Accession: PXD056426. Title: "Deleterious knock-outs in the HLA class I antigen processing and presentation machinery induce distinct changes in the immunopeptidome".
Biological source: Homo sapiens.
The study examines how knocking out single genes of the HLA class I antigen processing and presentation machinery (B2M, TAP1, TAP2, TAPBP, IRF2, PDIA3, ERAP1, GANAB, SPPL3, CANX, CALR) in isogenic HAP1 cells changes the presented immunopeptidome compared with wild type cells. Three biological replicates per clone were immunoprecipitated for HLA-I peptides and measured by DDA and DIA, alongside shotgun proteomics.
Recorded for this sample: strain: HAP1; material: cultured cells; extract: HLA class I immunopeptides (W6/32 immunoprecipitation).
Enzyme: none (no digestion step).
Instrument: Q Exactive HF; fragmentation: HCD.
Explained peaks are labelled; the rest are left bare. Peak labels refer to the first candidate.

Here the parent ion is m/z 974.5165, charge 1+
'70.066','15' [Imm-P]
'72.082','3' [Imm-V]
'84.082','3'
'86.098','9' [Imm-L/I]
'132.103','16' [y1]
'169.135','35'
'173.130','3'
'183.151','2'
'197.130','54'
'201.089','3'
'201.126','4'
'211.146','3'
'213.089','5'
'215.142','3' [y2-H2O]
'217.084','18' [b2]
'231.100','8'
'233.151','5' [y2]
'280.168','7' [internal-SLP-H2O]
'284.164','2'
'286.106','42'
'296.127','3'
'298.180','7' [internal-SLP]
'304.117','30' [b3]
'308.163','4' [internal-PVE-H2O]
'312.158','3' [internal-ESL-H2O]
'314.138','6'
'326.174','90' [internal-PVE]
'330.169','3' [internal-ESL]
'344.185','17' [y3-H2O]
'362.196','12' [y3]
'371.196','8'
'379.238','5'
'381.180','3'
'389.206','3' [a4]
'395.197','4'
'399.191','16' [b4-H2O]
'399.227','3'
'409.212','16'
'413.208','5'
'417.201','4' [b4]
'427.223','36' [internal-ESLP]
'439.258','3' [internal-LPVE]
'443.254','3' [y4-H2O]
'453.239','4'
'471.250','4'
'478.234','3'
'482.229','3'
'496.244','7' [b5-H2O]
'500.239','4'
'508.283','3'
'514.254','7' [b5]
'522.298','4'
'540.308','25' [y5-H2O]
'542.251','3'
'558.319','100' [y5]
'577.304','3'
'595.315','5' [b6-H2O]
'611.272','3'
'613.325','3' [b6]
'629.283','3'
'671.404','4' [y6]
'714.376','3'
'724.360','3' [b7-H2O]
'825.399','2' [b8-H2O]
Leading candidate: SESLPVETL (prob. 0.99)
PTMs: none; Theoretical neutral mass: 973.4968 Da; Explained intensity: 64%; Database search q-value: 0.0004; From protein: Pre-B-cell leukemia transcription factor-interacting protein 1 (PBXIP1, Q96AQ6); Position in protein: 16-24; Species: Homo sapiens; Order not shown by the fragments: S1-E2